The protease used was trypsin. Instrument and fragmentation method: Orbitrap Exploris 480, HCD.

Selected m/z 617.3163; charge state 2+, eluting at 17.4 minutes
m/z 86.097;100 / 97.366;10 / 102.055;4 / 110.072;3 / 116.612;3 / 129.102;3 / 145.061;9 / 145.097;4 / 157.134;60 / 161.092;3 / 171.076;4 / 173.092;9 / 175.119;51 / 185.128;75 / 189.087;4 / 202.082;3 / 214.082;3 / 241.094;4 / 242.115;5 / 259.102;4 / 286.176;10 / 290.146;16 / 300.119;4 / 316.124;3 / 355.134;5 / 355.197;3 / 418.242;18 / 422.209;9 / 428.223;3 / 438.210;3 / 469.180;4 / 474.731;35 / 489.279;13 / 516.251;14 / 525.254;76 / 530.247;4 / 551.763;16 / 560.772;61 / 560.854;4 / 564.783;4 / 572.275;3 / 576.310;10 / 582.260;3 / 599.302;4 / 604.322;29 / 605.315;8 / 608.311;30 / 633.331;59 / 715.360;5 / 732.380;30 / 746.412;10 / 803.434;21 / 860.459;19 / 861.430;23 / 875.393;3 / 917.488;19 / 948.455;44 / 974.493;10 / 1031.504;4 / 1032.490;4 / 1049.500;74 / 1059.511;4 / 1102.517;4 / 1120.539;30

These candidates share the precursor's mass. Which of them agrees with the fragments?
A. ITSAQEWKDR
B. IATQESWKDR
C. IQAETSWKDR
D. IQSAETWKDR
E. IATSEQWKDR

E, which is IATSEQWKDR. Matched b and y ion counts: 8 for A, 13 for B, 7 for C, 7 for D and 15 for E.

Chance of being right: 99%
Annotation: imm(L/I) = 86.097 | imm(E) = 102.055 | int(AT-CO) = 145.097 | a2 = 157.134 | int(TS-CO) = 161.092 | int(TS-H2O) = 171.076 | int(AT) = 173.092 | y1 = 175.119 | b2 = 185.128 | int(TS) = 189.087 | b3 = 286.176 | y2 = 290.146 | b4-H2O = 355.197 | y3 = 418.242 | y6-H2O 2+ = 422.209 | y7 2+ = 474.731 | y8-H2O 2+ = 516.251 | y8 2+ = 525.254 | y9-H2O 2+ = 551.763 | y9 2+ = 560.772 | y4 = 604.322 | precursor-H2O 2+ = 608.311 | y5-NH3 = 715.360 | y5 = 732.380 | y6 = 861.430 | y7 = 948.455 | y8 = 1049.500 | b9 = 1059.511 | y9 = 1120.539